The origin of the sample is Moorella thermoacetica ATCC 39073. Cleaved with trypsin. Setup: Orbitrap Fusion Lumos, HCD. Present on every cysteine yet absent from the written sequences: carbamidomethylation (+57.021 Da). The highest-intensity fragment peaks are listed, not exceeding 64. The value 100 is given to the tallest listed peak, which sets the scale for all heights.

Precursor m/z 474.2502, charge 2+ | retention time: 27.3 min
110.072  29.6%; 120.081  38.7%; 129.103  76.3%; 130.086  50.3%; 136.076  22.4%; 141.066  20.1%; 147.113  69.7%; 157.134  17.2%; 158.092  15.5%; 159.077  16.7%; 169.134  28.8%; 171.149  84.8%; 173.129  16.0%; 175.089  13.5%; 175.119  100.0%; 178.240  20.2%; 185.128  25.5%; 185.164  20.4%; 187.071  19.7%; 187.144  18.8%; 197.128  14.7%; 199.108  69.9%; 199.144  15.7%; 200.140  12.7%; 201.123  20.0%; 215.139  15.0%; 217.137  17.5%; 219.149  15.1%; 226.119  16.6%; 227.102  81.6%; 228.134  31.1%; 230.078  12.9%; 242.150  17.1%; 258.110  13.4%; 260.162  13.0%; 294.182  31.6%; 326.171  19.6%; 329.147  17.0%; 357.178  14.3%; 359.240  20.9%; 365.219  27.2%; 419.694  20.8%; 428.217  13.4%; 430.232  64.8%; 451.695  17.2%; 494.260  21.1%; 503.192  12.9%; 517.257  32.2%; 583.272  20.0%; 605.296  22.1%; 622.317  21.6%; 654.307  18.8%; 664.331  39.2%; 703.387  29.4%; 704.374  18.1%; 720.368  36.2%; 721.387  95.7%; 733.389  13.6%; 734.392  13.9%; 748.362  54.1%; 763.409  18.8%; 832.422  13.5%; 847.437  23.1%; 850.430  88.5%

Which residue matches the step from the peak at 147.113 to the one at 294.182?
Delta = 147.069; match: phenylalanine (F) (residue mass 147.068).

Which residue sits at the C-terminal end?
Lysine, K.

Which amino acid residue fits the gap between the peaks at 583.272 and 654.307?
With a residue mass of 71.037, alanine (A) matches the gap of 71.035.

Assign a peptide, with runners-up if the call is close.
PEVQEAFK
Chance of being right: 0.90

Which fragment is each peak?
120.081 Imm-F, 129.103 y1-H2O, 130.086 y1-NH3, 147.113 y1, 199.108 a2, 227.102 b2, 294.182 y2, 326.171 b3, 329.147 QEA internal, 357.178 EVQ internal, 365.219 y3, 428.217 VQEA internal, 494.260 y4, 583.272 b5, 605.296 y5-NH3, 622.317 y5, 654.307 b6, 721.387 y6, 832.422 y7-H2O, 850.430 y7

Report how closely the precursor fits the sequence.
With a calculated m/z of 474.2453, the error comes to +10.4 ppm.

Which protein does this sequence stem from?
Glutamate synthase (NADPH) GltB2 subunit (Moth_1179, Q2RJ96), residues 259 to 266; it is shared, with other genes numbering 3.

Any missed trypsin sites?
The peptide contains none.

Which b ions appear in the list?
b2, b3, b5 and b6.